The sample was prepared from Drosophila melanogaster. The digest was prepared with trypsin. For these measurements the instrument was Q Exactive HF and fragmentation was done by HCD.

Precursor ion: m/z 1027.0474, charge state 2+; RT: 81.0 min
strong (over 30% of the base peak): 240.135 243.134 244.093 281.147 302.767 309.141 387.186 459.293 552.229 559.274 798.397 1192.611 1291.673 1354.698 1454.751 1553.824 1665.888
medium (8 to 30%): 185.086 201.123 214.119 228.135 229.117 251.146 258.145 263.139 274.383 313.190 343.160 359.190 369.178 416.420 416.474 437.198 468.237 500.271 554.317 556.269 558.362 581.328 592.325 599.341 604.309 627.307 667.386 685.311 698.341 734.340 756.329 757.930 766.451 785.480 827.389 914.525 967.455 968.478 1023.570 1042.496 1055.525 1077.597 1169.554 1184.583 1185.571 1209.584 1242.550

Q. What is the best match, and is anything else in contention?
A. GSLEIVYVDYENIVNVVK, near certain, 99%

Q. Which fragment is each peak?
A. [(1192.611, "y10"), (1454.751, "y12"), (387.186, "b4"), (240.135, "b3-H2O"), (1291.673, "y11"), (1553.824, "y13"), (459.293, "y4"), (369.178, "b4-H2O"), (558.362, "y5"), (359.190, "a4"), (258.145, "b3"), (1077.597, "y9"), (785.480, "y7"), (914.525, "y8"), (581.328, "b6-H2O"), (500.271, "b5"), (599.341, "b6"), (313.190, "int. VNV")]